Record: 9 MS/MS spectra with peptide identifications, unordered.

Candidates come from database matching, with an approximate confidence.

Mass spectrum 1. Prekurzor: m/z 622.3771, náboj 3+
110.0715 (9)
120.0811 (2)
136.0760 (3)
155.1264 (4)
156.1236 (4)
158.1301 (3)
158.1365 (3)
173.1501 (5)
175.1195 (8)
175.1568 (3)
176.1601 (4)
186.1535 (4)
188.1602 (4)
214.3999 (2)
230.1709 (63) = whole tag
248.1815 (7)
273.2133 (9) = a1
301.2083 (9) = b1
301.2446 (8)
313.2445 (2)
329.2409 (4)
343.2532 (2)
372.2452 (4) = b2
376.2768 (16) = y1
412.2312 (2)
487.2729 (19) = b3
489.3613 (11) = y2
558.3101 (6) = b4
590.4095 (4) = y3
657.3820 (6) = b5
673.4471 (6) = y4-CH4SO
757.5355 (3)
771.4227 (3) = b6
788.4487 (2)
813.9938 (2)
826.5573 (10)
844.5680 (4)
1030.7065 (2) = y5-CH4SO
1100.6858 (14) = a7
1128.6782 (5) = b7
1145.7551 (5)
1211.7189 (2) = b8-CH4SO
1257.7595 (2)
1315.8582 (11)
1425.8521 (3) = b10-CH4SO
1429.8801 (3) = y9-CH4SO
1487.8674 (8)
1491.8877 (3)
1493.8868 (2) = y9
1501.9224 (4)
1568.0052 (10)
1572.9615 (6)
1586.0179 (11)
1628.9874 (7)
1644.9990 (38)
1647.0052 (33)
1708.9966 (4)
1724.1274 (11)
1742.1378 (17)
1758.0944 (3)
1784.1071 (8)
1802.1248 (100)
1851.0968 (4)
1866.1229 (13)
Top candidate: [TMT6plex]-AADAVNK[TMT6plex]M[Oxidation]TIK[TMT6plex]
Est. probability: 99%

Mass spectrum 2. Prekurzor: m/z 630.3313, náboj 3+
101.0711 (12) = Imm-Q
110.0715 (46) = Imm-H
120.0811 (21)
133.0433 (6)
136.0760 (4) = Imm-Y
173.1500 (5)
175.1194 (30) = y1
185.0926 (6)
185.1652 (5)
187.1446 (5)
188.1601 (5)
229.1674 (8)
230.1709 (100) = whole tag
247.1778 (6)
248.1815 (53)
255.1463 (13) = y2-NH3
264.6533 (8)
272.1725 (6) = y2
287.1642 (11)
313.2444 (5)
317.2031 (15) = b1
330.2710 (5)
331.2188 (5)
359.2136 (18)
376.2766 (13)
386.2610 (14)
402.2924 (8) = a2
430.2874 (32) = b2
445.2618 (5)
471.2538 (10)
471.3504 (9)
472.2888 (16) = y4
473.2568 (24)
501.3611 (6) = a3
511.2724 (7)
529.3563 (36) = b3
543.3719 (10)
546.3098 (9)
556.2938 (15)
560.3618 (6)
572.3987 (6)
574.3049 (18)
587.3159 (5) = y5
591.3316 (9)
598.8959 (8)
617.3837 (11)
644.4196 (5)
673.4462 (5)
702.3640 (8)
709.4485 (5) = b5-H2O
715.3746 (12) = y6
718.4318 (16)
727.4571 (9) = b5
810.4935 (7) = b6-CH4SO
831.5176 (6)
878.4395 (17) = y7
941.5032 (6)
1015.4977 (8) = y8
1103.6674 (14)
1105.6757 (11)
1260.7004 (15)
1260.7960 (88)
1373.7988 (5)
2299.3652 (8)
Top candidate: [TMT6plex]-SIVPTM[Oxidation]HYQDSLPR
Est. probability: 99%

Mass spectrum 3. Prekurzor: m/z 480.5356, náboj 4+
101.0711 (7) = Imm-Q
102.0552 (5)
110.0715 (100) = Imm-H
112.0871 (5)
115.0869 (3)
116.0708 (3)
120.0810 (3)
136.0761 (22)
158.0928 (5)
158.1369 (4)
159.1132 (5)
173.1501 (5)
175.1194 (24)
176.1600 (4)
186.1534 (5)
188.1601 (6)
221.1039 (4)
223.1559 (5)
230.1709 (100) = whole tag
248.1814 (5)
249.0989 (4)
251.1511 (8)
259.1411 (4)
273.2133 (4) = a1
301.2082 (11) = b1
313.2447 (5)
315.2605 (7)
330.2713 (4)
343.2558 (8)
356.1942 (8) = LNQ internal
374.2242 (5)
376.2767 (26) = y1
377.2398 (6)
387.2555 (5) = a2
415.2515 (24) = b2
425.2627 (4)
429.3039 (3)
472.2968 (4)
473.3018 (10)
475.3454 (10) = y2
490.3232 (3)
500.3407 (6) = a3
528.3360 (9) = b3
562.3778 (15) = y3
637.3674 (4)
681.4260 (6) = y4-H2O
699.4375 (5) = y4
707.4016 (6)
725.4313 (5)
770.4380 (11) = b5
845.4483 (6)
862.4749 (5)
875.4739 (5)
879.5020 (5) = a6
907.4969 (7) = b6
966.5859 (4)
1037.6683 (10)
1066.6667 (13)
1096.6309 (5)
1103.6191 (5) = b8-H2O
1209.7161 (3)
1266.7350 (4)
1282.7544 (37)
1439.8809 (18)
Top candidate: [TMT6plex]-ANLNQHLTVHSVK[TMT6plex]
Est. probability: 99%

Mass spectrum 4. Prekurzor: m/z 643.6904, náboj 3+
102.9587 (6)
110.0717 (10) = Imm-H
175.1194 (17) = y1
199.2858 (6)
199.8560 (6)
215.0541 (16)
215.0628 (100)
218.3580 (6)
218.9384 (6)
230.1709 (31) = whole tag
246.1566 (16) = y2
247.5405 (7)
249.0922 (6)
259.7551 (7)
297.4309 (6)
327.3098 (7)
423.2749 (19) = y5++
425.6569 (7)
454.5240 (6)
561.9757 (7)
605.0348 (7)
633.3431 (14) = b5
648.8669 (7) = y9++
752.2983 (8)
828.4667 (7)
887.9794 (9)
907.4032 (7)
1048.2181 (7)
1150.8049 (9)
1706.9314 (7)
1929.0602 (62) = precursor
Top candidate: [TMT6plex]-SASASHQADIK[TMT6plex]EAR
Est. probability: 90%

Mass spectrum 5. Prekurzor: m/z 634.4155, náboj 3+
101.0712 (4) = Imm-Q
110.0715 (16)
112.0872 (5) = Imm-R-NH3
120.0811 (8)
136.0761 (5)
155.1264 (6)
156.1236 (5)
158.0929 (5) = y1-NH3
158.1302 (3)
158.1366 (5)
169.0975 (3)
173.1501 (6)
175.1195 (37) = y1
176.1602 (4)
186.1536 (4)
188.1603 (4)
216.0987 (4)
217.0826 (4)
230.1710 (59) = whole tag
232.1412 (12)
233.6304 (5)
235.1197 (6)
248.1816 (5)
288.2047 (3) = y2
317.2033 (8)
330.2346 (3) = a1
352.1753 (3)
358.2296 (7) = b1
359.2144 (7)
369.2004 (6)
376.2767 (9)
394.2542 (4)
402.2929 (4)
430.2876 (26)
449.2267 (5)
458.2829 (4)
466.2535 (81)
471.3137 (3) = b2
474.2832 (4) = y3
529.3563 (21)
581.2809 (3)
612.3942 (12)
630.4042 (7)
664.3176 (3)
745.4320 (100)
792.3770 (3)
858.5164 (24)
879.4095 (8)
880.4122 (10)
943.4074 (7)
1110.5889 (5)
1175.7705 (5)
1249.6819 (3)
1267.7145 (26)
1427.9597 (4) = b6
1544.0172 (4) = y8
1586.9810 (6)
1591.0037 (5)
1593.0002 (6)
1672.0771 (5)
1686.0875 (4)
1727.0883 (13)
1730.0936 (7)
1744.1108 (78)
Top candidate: [TMT6plex]-QLLK[TMT6plex]K[TMT6plex]EWLR
Est. probability: 90%

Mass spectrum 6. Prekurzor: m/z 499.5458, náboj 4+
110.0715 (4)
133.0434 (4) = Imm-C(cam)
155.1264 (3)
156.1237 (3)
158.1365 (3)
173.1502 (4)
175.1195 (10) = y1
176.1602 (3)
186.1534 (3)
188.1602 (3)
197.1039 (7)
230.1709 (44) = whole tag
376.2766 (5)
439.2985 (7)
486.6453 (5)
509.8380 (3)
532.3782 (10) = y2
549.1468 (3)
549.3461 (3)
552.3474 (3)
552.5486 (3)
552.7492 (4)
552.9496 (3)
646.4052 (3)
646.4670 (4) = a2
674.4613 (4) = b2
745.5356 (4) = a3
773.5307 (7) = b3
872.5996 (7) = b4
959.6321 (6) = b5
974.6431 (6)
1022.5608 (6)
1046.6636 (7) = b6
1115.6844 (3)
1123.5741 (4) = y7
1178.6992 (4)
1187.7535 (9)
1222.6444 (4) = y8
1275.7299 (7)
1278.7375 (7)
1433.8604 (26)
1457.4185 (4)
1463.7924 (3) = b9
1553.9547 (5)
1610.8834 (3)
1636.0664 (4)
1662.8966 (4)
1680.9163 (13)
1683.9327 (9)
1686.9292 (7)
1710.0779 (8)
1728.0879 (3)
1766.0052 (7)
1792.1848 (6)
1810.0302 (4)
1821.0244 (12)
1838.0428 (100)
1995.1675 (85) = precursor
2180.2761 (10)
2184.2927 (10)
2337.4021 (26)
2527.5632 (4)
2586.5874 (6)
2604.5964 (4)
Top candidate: [TMT6plex]-SK[TMT6plex]VVSSC[Carbamidomethyl]QEK[TMT6plex]R
Est. probability: 90%

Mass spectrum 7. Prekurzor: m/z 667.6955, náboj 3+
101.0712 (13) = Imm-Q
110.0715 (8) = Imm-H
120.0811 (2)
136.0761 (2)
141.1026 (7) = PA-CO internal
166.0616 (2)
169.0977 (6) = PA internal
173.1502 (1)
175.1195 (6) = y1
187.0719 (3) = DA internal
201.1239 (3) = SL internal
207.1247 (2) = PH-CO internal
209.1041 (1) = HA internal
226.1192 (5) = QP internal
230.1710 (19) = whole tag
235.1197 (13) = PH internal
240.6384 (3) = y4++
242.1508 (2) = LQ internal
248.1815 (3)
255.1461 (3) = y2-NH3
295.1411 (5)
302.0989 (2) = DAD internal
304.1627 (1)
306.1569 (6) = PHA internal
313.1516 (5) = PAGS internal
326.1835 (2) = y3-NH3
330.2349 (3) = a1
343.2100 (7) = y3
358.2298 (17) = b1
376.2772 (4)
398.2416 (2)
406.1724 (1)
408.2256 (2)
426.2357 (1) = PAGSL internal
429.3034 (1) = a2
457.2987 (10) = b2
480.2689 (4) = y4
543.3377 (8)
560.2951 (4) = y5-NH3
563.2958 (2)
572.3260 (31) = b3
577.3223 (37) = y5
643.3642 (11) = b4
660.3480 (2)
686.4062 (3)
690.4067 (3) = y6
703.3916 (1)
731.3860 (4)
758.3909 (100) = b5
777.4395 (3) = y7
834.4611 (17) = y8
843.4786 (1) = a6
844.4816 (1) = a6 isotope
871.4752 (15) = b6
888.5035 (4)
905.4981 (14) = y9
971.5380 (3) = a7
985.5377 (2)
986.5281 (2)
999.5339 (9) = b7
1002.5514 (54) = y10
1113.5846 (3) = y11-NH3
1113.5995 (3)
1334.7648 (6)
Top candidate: [TMT6plex]-QVDADLQPAGSLPHAPR
Est. probability: 99%

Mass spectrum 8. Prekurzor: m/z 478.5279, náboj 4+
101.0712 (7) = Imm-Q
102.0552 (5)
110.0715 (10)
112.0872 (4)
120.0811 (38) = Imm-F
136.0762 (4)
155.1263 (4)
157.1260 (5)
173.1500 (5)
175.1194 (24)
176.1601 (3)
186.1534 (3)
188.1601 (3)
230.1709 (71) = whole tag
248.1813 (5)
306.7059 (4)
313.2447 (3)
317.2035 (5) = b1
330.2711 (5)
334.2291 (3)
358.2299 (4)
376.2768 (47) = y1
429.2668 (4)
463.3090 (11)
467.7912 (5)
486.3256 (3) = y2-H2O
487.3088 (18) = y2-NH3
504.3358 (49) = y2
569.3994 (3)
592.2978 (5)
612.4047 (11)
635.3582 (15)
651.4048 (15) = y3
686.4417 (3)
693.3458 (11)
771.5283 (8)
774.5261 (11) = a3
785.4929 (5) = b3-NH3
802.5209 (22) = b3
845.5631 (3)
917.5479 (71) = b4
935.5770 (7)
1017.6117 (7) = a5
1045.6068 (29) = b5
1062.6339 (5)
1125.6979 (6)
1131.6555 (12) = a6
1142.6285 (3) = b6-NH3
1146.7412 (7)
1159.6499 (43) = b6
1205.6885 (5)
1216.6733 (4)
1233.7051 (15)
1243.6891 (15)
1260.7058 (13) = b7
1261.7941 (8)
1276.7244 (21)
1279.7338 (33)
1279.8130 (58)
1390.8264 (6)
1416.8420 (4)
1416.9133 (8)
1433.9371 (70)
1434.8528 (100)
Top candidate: [TMT6plex]-SQK[TMT6plex]DQNTFQK[TMT6plex]
Est. probability: 99%

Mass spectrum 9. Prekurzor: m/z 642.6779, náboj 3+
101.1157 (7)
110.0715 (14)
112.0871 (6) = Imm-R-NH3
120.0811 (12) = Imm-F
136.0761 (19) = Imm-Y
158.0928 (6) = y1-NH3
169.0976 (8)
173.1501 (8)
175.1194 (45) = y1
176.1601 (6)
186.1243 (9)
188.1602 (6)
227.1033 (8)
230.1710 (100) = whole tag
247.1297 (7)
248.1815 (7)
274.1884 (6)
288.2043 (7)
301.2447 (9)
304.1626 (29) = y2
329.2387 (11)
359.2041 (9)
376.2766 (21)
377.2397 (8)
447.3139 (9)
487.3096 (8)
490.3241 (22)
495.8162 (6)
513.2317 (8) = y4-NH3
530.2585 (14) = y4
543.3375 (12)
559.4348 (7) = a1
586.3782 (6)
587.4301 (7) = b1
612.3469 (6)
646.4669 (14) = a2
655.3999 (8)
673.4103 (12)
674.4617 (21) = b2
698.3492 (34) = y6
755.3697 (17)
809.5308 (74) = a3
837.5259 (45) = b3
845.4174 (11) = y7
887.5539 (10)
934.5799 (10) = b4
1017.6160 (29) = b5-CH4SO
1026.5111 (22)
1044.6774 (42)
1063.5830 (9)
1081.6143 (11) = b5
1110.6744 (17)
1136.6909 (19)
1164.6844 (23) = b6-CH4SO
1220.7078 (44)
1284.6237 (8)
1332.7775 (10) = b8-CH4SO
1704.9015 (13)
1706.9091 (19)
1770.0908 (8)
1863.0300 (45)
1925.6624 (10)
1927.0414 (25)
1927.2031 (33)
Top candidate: [TMT6plex]-K[TMT6plex]SYPM[Oxidation]FPAPEER
Est. probability: 99%

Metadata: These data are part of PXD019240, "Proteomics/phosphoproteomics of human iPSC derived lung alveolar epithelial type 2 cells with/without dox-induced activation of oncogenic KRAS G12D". Derived from Homo sapiens. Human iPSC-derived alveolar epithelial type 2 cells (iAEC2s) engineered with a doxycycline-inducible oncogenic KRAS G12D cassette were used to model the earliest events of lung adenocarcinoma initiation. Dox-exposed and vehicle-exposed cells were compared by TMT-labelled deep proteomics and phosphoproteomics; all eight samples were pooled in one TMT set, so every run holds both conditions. The peptides result from digestion with trypsin. The experiment used Q Exactive HF-X as its mass spectrometer. Peaks come from MaxQuant's processed lists, in which most multiply charged fragments are given as 1+.